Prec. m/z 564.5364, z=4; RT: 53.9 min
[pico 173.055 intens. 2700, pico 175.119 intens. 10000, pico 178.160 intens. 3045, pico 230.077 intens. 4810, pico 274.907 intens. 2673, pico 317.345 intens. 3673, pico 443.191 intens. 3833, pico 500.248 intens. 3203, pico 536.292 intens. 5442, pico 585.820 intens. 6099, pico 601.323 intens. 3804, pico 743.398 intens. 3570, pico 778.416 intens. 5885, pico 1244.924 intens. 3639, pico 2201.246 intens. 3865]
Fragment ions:
ion	m/z
y1 +R	175.119
y10++	536.292
y11++ +V	585.820
y15++	778.416
b6	443.191
int. DG	173.055
int. DGG	230.077
Candidate: AADGGAQEANTVVGSASGRPQRR
Match probability: 60%
Other candidates: none of these (prob. 40%)
Precursor neutral mass: 2254.116 Da

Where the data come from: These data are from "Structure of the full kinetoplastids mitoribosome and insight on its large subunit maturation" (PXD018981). Organisms in this study: Leishmania tarentolae and Trypanosoma cruzi cruzi. Digestion protease: trypsin. Tandem mass spectra were obtained on Q Exactive.